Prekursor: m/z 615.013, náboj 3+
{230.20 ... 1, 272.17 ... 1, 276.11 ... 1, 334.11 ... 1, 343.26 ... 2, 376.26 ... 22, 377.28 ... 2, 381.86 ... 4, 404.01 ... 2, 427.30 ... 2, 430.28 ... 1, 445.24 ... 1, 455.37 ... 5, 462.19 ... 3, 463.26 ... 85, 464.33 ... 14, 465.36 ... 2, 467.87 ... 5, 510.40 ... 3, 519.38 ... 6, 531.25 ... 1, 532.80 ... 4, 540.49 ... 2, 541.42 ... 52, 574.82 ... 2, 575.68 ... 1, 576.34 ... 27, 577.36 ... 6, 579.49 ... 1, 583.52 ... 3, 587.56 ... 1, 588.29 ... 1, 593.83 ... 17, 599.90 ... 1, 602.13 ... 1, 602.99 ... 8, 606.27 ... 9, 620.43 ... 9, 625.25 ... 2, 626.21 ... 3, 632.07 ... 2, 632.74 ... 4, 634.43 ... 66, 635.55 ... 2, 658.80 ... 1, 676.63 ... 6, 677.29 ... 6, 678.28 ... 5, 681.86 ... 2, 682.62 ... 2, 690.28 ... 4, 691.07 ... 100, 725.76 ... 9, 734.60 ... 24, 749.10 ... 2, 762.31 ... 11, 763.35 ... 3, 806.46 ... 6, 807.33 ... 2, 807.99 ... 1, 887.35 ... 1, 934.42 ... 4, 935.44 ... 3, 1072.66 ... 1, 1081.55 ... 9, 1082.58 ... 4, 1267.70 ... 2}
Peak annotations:
  376.26 y1 +K[+229.1629]
  463.26 y2 +S
  576.34 y3 +I
  762.31 y4 +W
  381.86 y4^2
  455.37 y5^2 +M[+15.9949]
  519.38 y6^2 +Q
  583.52 y7^2 +Q
  343.26 b1 +[+229.1629]-L
  806.46 b5
  934.42 b6 +Q
  467.87 b6^2
  1081.55 b7 +M[+15.9949]
  541.42 b7^2
  634.43 b8^2 +W
  691.07 b9^2 +I
  734.60 b10^2 +S
  510.40 y6-H2O^2
  725.76 b10-H2O^2 or b10-NH3^2
  377.28 y1 M+1
  464.33 y2 M+1
  577.36 y3 M+1
  763.35 y4 M+1
  807.33 b5 M+1
  1082.58 b7 M+1
Assignment: [+229.1629]-LSTFQQM[+15.9949]WISK[+229.1629]
Conf.: high, 99%
PTMs: a TMT 6/10/11-plex tag on the N-terminus, oxidation on M7 and a TMT 6/10/11-plex tag on K11
Monoisotopic mass: 1842.0115 Da
Matched intensity: 79%
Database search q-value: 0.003
Precursor neutral mass: 1842.017 Da
Peptide ends: one end was not made by the enzyme

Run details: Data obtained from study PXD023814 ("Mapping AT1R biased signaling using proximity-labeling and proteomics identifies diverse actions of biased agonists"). Species sampled: Homo sapiens. The study maps proteins near the angiotensin II type 1 receptor (AT1R) after stimulation with six ligands of different bias (full agonist, partial agonist, G protein-biased and beta-arrestin-biased agonists) at 90 s, 10 min and 60 min, using APEX peroxidase proximity labeling in receptor-overexpressing cells. Biotinylated proteins were enriched and quantified by multiplexed TMT proteomics, with four independent experiments per time point. The sample: material: cells (streptavidin-enriched proximity-labeled proteins); genotype: doxycycline-inducible AT1R-APEX overexpression; extract: biotin-streptavidin enrichment; method: TMT multiplexed labeling, Orbitrap. Digestion protease: trypsin. Peptides were fragmented with CID. MS2 resolution: low (0.5 m/z tolerance).